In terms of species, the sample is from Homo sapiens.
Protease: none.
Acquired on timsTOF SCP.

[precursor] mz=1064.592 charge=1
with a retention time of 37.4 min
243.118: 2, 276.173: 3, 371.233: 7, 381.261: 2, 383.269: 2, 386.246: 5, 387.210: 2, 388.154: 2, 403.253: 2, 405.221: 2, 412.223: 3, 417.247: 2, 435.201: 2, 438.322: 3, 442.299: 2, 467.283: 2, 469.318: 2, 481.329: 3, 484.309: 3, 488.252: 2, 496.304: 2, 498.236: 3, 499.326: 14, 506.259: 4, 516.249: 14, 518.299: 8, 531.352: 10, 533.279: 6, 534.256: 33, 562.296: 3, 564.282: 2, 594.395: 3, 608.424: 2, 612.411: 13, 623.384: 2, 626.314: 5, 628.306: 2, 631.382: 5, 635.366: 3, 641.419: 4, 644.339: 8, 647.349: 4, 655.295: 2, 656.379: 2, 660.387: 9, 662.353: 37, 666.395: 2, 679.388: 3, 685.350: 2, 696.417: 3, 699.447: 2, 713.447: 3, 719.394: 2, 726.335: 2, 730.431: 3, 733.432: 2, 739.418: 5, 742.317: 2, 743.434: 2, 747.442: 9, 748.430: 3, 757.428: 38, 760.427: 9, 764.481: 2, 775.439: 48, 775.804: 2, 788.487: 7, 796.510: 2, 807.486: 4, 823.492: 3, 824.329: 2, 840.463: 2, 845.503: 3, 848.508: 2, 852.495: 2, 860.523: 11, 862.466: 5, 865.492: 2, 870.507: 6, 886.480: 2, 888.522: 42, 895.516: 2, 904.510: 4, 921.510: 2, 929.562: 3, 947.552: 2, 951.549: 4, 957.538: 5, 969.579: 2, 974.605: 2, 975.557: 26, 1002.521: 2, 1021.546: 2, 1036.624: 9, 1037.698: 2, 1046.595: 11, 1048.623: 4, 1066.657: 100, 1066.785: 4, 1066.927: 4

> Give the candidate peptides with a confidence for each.
* EFKEKLLSA 90%

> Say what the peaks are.
ion	m/z
internal FK	276.173
internal EKL	371.233
internal KEK	386.246
y4	403.253
b3	405.221
internal KLLS	442.299
internal EKLL	484.309
internal KEKL	499.326
a4	506.259
b4-18	516.249
y5	531.352
b4	534.256
b5-18	644.339
y6	660.387
b5	662.353
a6	747.442
b6-18	757.428
b6	775.439
y7	788.487
a7	860.523
b7-18	870.507
b7	888.522
a8	947.552
b8-18	957.538
b8	975.557
precursor-18	1046.595

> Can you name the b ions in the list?
b3, b4, b5, b6, b7 and b8.

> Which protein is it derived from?
Desmoplakin (DSP, P15924), residues 2324 to 2332.

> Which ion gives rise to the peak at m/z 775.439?
m/z 775.439 is assigned as b6, that is, the first 6 residues (EFKEKL), charge 1+.

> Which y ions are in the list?
y4, y5, y6 and y7.